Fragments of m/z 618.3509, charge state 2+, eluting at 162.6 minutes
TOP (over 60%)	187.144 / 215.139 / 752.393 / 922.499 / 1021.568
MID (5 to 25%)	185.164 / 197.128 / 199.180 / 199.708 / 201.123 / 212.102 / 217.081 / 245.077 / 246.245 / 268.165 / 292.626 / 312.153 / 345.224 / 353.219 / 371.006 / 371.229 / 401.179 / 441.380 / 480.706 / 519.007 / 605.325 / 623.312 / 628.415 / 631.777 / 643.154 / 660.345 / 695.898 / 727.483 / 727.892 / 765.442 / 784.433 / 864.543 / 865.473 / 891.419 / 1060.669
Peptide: TLVGIFSEITR (99%)
Formula: C56H94N14O17
Precursor mass error: -4.0 ppm
Matched intensity: 63%
Backbone bonds with an ion: 5 of 10
Species: Chlorobaculum tepidum
Observed mass: 1234.687 Da
Order not shown by the fragments: T1-L2, S7-R11
Fragment annotation: 922.50 (y8); 187.14 (a2); 1021.57 (y9); 752.39 (y6); 215.14 (b2); 605.33 (y5); 865.47 (y7); 371.23 (b4); 217.08 (int. SE); 353.22 (b4-H2O); 197.13 (b2-H2O)

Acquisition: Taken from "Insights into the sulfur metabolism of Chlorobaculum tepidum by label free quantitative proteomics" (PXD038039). Sample: Chlorobaculum tepidum TLS. Experimental condition: material: whole cell lysate; time: 40 hours post incubation. Proteins were cut into peptides with trypsin. Method used for fragmentation: HCD.